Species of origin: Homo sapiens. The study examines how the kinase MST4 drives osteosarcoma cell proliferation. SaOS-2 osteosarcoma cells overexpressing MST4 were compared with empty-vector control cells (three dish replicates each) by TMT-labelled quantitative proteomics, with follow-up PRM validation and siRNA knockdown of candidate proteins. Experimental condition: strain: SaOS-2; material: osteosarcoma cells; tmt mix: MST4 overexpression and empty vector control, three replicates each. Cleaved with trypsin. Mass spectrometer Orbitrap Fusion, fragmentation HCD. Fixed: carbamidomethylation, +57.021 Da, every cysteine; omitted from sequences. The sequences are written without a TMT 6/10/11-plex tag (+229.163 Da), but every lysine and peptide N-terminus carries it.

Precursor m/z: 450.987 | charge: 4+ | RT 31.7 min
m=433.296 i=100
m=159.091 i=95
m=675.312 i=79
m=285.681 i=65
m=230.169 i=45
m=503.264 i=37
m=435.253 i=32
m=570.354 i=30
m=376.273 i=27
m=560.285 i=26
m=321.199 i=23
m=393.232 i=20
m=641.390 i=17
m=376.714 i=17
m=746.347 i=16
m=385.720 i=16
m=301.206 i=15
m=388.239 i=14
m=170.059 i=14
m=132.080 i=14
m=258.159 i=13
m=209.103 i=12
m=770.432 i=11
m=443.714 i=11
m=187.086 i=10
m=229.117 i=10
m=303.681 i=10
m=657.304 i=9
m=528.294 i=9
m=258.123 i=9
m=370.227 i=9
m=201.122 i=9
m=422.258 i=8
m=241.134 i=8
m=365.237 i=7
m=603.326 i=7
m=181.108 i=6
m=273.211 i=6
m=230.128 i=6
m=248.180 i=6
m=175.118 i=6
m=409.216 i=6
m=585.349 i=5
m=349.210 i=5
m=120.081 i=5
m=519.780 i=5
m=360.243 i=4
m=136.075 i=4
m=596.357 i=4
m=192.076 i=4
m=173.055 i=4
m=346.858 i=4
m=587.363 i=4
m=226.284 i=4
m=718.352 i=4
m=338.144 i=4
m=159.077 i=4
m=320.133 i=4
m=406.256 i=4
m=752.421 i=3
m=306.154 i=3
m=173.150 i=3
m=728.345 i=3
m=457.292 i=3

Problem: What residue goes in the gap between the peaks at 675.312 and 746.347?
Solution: For a gap of 71.035, the match is alanine (A), with residue mass 71.037.

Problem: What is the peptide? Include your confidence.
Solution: ASN[Deamidated]GDAWVEAHGK (99%)

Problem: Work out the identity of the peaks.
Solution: [(433.296, "y2"), (159.091, "imm W"), (675.312, "b5"), (285.681, "y3++"), (230.169, "cleaved tag"), (503.264, "b3"), (435.253, "y6++"), (570.354, "y3"), (376.273, "y1"), (560.285, "b4"), (321.199, "y4++"), (641.390, "y4"), (376.714, "y5-H2O++"), (746.347, "b6"), (385.720, "y5++"), (301.206, "b1"), (388.239, "b2"), (209.103, "int AH"), (770.432, "y5"), (229.117, "int VE"), (657.304, "b5-H2O"), (528.294, "y7++"), (258.123, "int AW"), (370.227, "b2-H2O"), (201.122, "int VE-CO"), (181.108, "int AH-CO"), (273.211, "a1"), (230.128, "int AW-CO"), (519.780, "y7-NH3++"), (360.243, "a2"), (173.055, "int N[Deamidated]G"), (718.352, "a6"), (338.144, "int EAH"), (320.133, "int EAH-H2O"), (752.421, "y5-H2O"), (728.345, "b6-H2O")]

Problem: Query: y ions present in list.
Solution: y1, y2, y3, y4, y5, y6 and y7.

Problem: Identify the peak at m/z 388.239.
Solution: The peak at m/z 388.239 is the ion b2, which here means the first 2 residues (AS), charge 1+.

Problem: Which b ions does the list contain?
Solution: b1, b2, b3, b4, b5 and b6.